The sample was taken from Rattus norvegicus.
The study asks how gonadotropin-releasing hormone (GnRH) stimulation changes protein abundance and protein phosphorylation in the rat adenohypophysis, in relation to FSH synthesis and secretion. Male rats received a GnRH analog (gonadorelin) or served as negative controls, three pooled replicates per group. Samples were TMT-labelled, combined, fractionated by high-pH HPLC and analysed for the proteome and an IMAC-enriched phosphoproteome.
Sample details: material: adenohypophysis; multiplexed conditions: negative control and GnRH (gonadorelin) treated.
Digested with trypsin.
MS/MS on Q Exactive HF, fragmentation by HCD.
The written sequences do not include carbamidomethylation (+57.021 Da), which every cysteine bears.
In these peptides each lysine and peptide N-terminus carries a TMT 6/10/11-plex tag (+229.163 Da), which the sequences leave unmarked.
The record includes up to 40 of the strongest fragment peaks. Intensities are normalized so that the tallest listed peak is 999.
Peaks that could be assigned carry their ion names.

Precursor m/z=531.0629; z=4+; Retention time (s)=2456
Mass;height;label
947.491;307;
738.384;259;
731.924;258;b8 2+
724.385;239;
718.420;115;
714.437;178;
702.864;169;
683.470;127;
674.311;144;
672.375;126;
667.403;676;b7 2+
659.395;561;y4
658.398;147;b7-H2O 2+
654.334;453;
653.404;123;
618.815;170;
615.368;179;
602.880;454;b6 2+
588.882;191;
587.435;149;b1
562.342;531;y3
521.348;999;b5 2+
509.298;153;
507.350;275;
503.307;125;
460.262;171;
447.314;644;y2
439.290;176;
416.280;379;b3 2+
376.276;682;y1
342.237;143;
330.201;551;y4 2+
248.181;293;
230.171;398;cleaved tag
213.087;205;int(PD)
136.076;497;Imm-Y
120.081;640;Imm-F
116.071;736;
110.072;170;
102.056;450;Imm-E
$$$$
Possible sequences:
#1 KPFPLYEEPDAK (0.99)
Elemental formula: C92[13C]12H160N17[15N]3O26; Monoisotopic mass: 2120.2126 Da; Intensity explained: 62%; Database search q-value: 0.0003; Protein's organism: Rattus norvegicus; Neutral mass: 2120.222 Da; Stretches of unproven order: P2-F3, P4-L5